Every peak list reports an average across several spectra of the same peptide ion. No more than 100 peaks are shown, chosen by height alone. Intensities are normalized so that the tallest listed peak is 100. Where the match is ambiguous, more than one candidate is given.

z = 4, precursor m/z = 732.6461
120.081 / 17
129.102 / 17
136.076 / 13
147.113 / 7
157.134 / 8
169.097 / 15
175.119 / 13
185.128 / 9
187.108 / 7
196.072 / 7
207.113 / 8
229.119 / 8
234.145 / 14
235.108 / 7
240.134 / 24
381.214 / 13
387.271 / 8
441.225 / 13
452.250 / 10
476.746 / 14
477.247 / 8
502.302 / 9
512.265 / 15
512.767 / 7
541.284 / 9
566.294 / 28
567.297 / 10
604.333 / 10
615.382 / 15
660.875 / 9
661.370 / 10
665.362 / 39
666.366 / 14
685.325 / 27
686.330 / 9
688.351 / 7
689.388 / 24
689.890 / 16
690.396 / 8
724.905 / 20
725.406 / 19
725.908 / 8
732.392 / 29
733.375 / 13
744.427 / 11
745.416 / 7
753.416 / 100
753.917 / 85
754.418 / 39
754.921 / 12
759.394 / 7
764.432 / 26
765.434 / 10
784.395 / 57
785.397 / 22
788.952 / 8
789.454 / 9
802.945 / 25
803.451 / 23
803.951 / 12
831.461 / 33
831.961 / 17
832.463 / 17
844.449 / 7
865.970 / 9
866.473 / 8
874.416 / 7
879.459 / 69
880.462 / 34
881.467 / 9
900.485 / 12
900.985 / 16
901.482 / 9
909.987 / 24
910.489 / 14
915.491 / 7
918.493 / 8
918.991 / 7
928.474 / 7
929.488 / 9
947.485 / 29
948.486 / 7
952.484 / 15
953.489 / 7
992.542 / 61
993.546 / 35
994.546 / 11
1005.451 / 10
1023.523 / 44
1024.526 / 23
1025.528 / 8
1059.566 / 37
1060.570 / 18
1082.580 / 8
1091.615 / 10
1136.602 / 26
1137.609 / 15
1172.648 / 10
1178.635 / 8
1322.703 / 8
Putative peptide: LANKPGVHIYN(+0.98)LGAGVGSSVLDVVNAFSK (fairly high); alternatively LAN(+0.98)KPGVHIYNLGAGVGSSVLDVVNAFSK (very low)
The peaks do not settle the modification site.
Mods: deamidation on N11
Elemental formula: C132H211N35O40
Share of listed intensity explained: 31%
Marked peaks for the leading candidate: 120.081 immonium F | 129.102 y1-18 | 136.076 immonium Y | 147.113 y1 | 157.134 a2 | 185.128 b2 | 234.145 y2 | 381.214 y3 | 452.250 y4 | 566.294 y5 | 567.297 y5+i | 661.370 b12^2 | 665.362 y6 | 666.366 y6+i | 764.432 y7 | 765.434 y7+i | 879.459 y8 | 880.462 y8+i | 881.467 y8+2i | 909.987 b19-18^2 | 910.489 b19-18^2+i | 992.542 y9 | 993.546 y9+i | 994.546 y9+2i | 1082.580 b22^2 | 1091.615 y10 | 1172.648 b24-18^2 | 1178.635 y11 | 1322.703 y13

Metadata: In terms of species, the sample is from Escherichia coli. The fragmentation method was HCD.